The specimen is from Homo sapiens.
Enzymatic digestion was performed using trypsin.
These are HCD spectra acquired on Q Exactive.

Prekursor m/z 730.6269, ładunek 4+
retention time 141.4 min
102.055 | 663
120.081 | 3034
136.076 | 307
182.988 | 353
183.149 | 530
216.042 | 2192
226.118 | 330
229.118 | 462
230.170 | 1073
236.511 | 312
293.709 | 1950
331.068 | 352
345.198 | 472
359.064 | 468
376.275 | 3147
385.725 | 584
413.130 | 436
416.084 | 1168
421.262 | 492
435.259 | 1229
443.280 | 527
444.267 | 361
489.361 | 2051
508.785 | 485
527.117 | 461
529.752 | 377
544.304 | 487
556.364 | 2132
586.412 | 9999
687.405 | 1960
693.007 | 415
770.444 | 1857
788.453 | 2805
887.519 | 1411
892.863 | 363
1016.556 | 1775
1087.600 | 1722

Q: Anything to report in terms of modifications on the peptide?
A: Yes, the peptide carries a TMT 6/10/11-plex tag on the N-terminus, phosphorylation on Y14 and a TMT 6/10/11-plex tag on K21.

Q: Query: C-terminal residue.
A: Lysine (K)

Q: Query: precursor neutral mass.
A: It comes to 2918.478 Da, via (m/z − 1.00728) × 4.

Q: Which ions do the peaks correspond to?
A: 102.055 = imm. E; 120.081 = imm. F; 136.076 = imm. Y; 216.042 = imm. Y(ph); 229.118 = VE internal; 230.170 = cleaved tag; 293.709 = y3^2; 331.068 = DY[Phospho]-CO internal; 359.064 = DY[Phospho] internal; 376.275 = y1; 416.084 = GDY[Phospho] internal; 443.280 = b2; 489.361 = y2; 556.364 = b3; 586.412 = y3; 687.405 = b4; 770.444 = b5-H2O; 788.453 = b5; 887.519 = b6; 1016.556 = b7; 1087.600 = b8

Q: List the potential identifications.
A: [TMT6plex]-VNLMTVEALEEGDY[Phospho]FEAIPLK[TMT6plex] 0.99